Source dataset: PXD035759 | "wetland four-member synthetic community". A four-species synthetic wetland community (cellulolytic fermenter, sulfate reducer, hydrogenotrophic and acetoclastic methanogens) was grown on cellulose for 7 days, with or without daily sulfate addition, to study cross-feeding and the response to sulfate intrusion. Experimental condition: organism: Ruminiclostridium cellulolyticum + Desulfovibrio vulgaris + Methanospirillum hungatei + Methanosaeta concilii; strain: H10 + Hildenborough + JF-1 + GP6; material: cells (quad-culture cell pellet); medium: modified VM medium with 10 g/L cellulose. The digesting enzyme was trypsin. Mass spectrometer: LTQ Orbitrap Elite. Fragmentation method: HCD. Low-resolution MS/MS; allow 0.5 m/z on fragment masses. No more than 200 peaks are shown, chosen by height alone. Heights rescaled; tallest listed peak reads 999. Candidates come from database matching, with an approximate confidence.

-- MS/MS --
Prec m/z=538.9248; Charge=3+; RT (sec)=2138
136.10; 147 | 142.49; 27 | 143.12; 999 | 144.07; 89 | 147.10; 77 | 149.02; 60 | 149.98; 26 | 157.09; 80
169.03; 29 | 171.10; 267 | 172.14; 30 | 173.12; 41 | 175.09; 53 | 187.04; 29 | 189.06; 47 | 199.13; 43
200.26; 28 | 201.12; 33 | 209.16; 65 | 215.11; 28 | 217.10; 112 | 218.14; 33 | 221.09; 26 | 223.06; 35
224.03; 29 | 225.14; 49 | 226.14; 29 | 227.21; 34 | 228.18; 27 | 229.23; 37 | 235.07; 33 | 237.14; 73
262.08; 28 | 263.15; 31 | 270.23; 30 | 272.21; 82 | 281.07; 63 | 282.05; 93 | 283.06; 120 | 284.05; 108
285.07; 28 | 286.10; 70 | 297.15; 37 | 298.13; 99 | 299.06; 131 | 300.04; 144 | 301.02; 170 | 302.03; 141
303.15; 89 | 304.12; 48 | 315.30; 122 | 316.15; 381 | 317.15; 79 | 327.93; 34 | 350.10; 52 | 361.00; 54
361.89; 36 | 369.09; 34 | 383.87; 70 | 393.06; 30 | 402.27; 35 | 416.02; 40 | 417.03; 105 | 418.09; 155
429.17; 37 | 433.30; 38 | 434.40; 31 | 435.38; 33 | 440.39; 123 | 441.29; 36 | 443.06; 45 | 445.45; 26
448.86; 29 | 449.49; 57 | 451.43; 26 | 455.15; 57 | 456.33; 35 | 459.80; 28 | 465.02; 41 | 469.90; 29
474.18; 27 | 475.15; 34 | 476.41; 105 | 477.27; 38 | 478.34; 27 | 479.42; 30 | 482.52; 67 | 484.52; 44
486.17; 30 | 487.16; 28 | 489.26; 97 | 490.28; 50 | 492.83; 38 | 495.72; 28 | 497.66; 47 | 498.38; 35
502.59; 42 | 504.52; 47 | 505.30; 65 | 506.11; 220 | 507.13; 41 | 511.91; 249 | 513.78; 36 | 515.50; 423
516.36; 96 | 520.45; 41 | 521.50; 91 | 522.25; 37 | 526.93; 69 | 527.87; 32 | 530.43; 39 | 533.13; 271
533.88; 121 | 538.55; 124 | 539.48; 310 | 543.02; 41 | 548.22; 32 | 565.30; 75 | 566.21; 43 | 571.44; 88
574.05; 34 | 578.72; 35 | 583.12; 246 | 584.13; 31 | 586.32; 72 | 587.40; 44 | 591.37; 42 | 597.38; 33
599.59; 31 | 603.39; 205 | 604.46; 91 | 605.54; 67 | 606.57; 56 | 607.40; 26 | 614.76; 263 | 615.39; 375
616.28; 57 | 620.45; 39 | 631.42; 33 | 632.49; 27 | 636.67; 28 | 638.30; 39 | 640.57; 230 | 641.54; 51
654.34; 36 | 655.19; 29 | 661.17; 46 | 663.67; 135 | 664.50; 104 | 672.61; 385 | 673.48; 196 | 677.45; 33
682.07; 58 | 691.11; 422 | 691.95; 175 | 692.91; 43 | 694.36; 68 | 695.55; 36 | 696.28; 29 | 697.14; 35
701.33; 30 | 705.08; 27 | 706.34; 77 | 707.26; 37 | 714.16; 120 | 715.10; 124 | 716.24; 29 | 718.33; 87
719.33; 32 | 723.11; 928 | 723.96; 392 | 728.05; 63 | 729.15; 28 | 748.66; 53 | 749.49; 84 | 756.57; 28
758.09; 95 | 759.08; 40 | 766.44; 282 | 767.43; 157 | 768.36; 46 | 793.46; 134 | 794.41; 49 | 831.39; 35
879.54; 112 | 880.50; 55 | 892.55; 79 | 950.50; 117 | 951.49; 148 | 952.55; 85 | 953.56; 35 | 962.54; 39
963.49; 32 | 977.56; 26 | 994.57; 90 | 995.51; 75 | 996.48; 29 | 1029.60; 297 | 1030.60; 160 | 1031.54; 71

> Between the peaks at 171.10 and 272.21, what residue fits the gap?
gap=101.11; residue=threonine (T); residue mass=101.05

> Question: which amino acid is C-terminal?
Lysine (K)

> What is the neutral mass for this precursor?
1613.753 Da, from (m/z − 1.00728) × 3.

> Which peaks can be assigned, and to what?
y1 at 147.10, y3 at 489.26, y4 at 603.39, y5 at 766.44, y6 at 879.54, y6²⁺ at 440.39, y7 at 994.57, y8²⁺ at 571.44, y9²⁺ at 614.76, y10²⁺ at 672.61, y11²⁺ at 723.11, b2 at 171.10, b3 at 272.21, a2 at 143.12, precursor-H2O³⁺ at 533.13, immonium Y at 136.10, y4+i at 604.46, y5+i at 767.43, y6+i at 880.50

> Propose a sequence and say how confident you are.
1) GLTDSM[+15.9949]DLYNWRK, 99%

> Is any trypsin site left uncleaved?
The missed-cleavage count is 1, with no cut after R12.

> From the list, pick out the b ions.
b2 and b3.

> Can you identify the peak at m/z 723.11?
m/z 723.11: y11²⁺, the last 11 residues (TDSMDLYNWRK), charge 2+.

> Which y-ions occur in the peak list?
y1, y3, y4, y5, y6, y7, y8, y9, y10 and y11.